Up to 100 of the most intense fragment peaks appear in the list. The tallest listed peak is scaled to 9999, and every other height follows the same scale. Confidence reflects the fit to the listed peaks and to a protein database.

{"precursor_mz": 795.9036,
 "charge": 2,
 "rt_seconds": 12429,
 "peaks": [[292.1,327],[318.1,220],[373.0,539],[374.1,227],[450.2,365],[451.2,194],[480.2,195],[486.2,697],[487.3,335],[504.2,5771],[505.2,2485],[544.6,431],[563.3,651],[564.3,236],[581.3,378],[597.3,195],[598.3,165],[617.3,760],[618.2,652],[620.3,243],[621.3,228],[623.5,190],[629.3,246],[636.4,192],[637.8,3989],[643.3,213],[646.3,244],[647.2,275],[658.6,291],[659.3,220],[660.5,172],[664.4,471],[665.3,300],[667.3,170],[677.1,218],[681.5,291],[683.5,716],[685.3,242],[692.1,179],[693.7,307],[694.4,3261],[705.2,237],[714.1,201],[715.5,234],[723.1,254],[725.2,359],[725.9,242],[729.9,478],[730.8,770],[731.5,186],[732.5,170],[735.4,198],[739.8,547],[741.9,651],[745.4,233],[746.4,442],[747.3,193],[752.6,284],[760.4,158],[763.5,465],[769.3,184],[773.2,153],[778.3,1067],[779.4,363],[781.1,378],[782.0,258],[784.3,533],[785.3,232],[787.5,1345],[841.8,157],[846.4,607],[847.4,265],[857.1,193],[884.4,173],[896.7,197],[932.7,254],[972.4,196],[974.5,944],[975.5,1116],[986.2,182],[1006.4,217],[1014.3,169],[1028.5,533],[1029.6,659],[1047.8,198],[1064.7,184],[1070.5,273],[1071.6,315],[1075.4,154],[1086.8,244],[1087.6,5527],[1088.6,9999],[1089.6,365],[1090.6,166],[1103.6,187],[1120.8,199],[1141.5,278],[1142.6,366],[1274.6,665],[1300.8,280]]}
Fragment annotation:
mz,ion
292.1,y(2)
504.2,y(4)
617.3,y(5)
745.4,y(6)
1028.5,y(9)
1141.5,y(10)
450.2,b(2)
563.3,b(3)
620.3,b(4)
846.4,b(6)
974.5,b(7)
1087.6,b(8)
486.2,y(4)-H2O
1070.5,b(8)-NH3
505.2,y(4) iso1
564.3,b(3) iso1
847.4,b(6) iso1
Best hit: (tmt)-GYLGPEQLPDC(cam)L
Match confidence: 0.99
Also possible: n/a
Monoisotopic mass: 1589.7962 Da; Precursor mass error: -2.3 ppm; Share of listed intensity explained: 32%; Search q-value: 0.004; Precursor neutral mass: 1589.793 Da

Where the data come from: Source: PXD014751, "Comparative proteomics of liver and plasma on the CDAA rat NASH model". Taxonomy: Rattus norvegicus. The proteins were cleaved with trypsin. The instrument was Orbitrap Fusion Lumos, and the fragmentation method was CID. MS2 resolution: low (0.5 m/z tolerance).